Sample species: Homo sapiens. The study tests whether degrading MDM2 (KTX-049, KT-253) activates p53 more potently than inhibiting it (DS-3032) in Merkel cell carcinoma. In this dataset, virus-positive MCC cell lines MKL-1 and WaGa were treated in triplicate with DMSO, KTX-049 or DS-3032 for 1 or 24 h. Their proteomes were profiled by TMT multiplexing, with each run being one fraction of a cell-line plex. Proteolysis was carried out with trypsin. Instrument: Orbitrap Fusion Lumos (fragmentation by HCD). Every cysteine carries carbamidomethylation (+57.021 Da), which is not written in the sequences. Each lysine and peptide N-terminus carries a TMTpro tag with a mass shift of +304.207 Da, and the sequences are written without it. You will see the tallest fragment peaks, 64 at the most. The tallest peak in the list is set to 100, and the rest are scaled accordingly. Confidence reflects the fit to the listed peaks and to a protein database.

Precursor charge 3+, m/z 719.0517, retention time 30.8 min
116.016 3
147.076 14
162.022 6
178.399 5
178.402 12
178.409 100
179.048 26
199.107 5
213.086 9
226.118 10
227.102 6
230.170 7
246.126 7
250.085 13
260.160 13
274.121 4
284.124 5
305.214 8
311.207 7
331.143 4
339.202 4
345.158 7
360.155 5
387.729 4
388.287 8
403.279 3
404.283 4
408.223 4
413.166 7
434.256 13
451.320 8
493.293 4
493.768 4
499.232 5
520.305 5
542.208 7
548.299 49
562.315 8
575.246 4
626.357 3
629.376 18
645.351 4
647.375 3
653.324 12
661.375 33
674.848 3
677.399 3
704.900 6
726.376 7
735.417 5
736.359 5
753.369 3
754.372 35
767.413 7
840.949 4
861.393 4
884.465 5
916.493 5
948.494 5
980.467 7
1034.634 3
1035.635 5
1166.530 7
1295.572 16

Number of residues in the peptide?
13 residues in total.

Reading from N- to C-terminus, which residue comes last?
Glutamine, Q.

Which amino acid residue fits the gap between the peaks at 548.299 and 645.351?
The spacing comes out at 97.052. That corresponds to proline (P), residue mass 97.053.

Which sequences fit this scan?
1) ENPPM[+15.9949]KPDFSQLQ (prob. 98%)

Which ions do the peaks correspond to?
y1 147.076
y2 260.160
tag ion 305.214
int(PDF) 360.155
b1 434.256
a2 520.305
b2 548.299
int(PDFSQ) 575.246
b3 645.351
b6 2+ 661.375
int(PM[+15.9949]K) 677.399
b8 2+ 767.413
b9 2+ 840.949
b10 2+ 884.465
b11 2+ 948.494

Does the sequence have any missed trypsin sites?
No missed cleavages.

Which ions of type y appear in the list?
y1 and y2.

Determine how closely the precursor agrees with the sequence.
With a calculated m/z of 719.0498, the error comes to +2.6 ppm.